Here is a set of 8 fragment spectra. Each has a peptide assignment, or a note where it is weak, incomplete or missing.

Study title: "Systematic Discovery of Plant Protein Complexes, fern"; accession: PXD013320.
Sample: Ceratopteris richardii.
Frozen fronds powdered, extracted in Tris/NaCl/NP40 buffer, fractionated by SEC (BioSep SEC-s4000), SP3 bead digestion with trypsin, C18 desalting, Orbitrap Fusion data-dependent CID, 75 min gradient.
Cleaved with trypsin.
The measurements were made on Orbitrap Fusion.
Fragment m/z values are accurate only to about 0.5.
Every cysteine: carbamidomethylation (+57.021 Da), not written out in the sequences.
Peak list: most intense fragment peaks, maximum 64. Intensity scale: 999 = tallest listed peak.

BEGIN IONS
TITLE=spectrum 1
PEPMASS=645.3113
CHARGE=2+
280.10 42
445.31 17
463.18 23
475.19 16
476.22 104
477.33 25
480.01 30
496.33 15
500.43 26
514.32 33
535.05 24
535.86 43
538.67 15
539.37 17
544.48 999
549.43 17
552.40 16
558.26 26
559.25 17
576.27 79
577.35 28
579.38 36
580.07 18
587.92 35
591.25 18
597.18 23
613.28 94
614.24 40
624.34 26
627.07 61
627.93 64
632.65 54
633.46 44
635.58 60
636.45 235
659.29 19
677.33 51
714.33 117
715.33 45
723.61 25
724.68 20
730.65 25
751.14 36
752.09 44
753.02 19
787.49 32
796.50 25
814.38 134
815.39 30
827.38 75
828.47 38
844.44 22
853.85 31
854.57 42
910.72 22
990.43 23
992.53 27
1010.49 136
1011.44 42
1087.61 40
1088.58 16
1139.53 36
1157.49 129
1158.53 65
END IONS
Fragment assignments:
280.10 → y2
476.22 → y4
613.28 → y5
714.33 → y6
827.38 → y7
990.43 → y8
1087.61 → y9
544.48 → y9²⁺
587.92 → y10²⁺
463.18 → b4
576.27 → b5
677.33 → b6
814.38 → b7
1010.49 → b9
1157.49 → b10
558.26 → b5-H2O
659.29 → b6-H2O
992.53 → b9-H2O
1139.53 → b10-H2O
636.45 → p-H2O²⁺
477.33 → y4+i
577.35 → b5+i
614.24 → y5+i
715.33 → y6+i
815.39 → b7+i
828.47 → y7+i
1011.44 → b9+i
1088.58 → y9+i
1158.53 → b10+i
Candidates, best first:
- DSPYLTHPVFN - 0.99
Modifications: none | Measured neutral mass: 1288.608 Da | Order not shown by the fragments: P8-V9

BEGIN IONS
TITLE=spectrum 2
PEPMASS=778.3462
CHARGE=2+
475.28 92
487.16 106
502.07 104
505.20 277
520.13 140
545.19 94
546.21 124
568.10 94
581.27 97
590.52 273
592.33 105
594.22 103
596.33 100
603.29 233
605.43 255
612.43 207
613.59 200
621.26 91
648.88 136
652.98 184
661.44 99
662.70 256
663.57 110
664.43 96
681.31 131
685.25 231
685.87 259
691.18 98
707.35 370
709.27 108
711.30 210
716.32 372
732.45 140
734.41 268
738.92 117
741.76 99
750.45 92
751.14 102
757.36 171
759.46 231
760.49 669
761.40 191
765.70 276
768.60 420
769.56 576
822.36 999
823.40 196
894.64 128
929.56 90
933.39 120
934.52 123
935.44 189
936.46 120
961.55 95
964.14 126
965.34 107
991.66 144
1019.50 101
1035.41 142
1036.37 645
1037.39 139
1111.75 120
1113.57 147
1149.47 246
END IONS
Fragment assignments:
505.20 → y4
592.33 → y5
707.35 → y6
822.36 → y7
935.44 → y8
1036.37 → y9
1149.47 → y10
520.13 → b5
621.26 → b6
734.41 → b7
1019.50 → y9-NH3
603.29 → b6-H2O
716.32 → b7-H2O
769.56 → p-H2O²⁺
823.40 → y7+i
936.46 → y8+i
1037.39 → y9+i
Candidates, best first:
- GGYEITIDN[Deamidated]SSENR - 0.98
Modifications: deamidation on N9 | Measured neutral mass: 1554.678 Da | Order not shown by the fragments: G1-E4, S11-R14

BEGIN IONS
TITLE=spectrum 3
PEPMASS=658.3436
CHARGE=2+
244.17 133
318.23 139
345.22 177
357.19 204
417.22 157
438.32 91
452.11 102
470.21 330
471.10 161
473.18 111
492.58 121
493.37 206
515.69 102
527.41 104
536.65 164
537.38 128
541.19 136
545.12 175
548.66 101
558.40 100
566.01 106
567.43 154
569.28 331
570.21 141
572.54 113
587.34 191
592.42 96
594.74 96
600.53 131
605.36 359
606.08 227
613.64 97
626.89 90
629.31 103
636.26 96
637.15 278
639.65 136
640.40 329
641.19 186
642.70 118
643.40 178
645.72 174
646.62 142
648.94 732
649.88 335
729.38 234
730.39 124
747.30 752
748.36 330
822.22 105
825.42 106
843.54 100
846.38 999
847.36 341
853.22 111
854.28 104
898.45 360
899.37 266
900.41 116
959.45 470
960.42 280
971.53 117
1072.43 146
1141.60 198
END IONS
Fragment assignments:
345.22 → y3
473.18 → y4
587.34 → y5
747.30 → y6
846.38 → y7
959.45 → y8
1072.43 → y9
244.17 → b3
357.19 → b4
470.21 → b5
729.38 → b7
971.53 → b9
1141.60 → b11
825.42 → b8-H2O
569.28 → b6 or y5-H2O
648.94 → p-H2O²⁺
730.39 → b7+i
748.36 → y6+i
847.36 → y7+i
960.42 → y8+i
Candidates, best first:
- DGALLVCNQGIR - 0.99
Modifications: only the fixed ones | Measured neutral mass: 1314.673 Da | Order not shown by the fragments: D1-A3, G10-I11

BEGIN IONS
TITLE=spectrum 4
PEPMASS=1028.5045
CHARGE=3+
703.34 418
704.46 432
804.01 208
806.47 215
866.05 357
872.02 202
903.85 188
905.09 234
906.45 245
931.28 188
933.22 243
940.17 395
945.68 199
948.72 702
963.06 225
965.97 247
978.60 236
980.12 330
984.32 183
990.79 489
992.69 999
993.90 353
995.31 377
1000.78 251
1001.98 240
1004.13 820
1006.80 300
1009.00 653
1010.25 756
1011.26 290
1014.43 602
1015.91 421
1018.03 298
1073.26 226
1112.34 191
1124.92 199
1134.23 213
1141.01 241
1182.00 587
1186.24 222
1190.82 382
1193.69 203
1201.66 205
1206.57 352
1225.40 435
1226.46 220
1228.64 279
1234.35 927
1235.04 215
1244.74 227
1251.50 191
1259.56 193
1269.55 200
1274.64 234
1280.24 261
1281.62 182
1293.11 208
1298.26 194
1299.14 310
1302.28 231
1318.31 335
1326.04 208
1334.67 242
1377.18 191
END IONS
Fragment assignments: nothing assigned
Candidates, best first: unknown
Measured neutral mass: 3082.492 Da

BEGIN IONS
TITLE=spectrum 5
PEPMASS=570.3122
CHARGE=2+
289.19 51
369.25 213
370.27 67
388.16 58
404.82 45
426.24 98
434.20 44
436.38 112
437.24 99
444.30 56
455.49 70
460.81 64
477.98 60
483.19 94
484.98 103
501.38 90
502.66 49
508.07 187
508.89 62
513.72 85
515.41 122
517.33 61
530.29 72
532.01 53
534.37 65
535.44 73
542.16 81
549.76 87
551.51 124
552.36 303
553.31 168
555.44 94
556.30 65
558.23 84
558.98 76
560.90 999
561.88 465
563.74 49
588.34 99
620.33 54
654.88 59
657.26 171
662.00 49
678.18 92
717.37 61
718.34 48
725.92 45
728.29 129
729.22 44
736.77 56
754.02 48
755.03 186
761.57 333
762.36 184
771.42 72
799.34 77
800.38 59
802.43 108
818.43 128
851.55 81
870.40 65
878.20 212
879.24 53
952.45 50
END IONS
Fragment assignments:
369.25 → y3
728.29 → y7
799.34 → y8
870.40 → y9
513.72 → y11²⁺
771.42 → b9
952.45 → y10-NH3
483.19 → y4 or b6
657.26 → y6 or b8
560.90 → p-H2O²⁺
370.27 → y3+i
729.22 → y7+i
Candidates, best first:
- LGVAAASSNPPR - 0.99
Modifications: none | Measured neutral mass: 1138.610 Da | Order not shown by the fragments: G2-V3, A6-N9, P10-R12

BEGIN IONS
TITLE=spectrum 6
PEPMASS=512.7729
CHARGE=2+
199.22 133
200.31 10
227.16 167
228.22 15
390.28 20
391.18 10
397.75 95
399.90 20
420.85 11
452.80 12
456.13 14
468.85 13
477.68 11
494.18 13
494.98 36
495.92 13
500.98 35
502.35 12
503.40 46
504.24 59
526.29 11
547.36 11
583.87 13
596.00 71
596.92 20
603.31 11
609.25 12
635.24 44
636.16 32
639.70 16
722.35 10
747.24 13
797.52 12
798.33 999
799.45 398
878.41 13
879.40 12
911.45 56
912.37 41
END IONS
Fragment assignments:
635.24 → y5
798.33 → y6
399.90 → y6²⁺
911.45 → y7
227.16 → b2
199.22 → a2
799.45 → y6+i
912.37 → y7+i
Candidates, best first:
- ILYDEIMK - 0.99
Modifications: none | Measured neutral mass: 1023.531 Da | Order not shown by the fragments: D4-K8

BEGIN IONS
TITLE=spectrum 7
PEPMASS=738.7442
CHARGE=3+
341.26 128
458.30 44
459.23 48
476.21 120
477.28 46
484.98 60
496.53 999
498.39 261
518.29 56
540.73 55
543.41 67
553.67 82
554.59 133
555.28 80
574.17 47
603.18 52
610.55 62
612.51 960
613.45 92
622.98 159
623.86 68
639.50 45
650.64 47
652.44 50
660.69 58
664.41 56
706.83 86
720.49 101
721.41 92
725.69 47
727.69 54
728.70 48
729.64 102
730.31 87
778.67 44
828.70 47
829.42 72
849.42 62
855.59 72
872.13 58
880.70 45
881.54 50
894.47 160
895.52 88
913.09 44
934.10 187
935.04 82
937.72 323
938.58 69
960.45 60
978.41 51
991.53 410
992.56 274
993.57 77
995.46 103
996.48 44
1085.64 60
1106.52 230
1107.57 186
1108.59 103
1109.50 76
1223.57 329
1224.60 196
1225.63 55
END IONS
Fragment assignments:
341.26 → y3
894.47 → y8
991.53 → y9
496.53 → y9²⁺
1106.52 → y10
553.67 → y10²⁺
995.46 → b9
498.39 → b9²⁺
554.59 → b10²⁺
1223.57 → b11
612.51 → b11²⁺
937.72 → b17²⁺
978.41 → b9-NH3
895.52 → y8+i
992.56 → y9+i
996.48 → b9+i
1107.57 → y10+i
1224.60 → b11+i
Candidates, best first:
- PIYNHVTGLLDPPETILPPK - 0.90
Modifications: none | Measured neutral mass: 2213.211 Da | Order not shown by the fragments: P1-L9, P13-L17, P18-K20

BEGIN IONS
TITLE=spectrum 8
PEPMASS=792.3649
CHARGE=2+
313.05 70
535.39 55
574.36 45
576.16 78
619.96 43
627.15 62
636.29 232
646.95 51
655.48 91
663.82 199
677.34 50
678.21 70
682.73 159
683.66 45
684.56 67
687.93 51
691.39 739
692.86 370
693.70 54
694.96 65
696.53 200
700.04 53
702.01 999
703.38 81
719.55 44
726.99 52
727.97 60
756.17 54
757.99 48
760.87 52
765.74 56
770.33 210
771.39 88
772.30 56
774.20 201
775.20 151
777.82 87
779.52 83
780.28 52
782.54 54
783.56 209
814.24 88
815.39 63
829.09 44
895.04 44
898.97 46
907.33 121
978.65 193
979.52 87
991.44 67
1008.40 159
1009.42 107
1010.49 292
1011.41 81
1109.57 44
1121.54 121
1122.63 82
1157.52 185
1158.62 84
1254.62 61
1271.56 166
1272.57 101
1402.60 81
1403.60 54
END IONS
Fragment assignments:
313.05 → y2
770.33 → y6
907.33 → y7
1008.40 → y8
1121.54 → y9
691.39 → y11²⁺
576.16 → b5
677.34 → b6
814.24 → b7
1010.49 → b9
1157.52 → b10
1271.56 → b11
636.29 → b11²⁺
1402.60 → b12
702.01 → b12²⁺
991.44 → y8-NH3
1254.62 → b11-NH3
692.86 → b12-H2O²⁺
783.56 → p-H2O²⁺
771.39 → y6+i
1009.42 → y8+i
1011.41 → b9+i
1122.63 → y9+i
1158.62 → b10+i
1272.57 → b11+i
1403.60 → b12+i
Candidates, best first:
- DSPYLTHPVFNMY - 0.99
Modifications: none | Measured neutral mass: 1582.715 Da | Order not shown by the fragments: D1-S2, P3-Y4, P8-V9